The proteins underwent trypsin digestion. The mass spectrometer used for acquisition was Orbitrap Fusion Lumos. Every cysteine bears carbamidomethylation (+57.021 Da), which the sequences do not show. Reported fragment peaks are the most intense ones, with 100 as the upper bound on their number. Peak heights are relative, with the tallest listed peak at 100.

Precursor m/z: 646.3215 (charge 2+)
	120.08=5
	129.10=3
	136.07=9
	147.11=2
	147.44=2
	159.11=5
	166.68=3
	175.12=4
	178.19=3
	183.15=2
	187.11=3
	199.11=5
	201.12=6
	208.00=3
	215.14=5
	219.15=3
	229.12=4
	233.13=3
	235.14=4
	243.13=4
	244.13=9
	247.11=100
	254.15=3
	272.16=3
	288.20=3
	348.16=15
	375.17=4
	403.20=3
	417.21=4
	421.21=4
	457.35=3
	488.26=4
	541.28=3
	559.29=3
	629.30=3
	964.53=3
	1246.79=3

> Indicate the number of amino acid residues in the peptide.
14 residues long.

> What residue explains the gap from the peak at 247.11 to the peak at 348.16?
gap=101.05; residue=threonine (T); residue mass=101.05

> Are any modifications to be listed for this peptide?
Negative.

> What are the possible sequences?
SVGMIAGGTGITPM - secure, 99%

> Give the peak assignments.
* 159.11 = a(2)+
* 187.11 = b(2)+
* 199.11 = internal TP
* 215.14 = internal IT
* 244.13 = b(3)+
* 247.11 = y(2)+
* 272.16 = internal TGI
* 348.16 = y(3)+
* 375.17 = b(4)+
* 488.26 = b(5)+
* 541.28 = b(6)-H2O+
* 559.29 = b(6)+

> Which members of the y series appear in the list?
y2 and y3.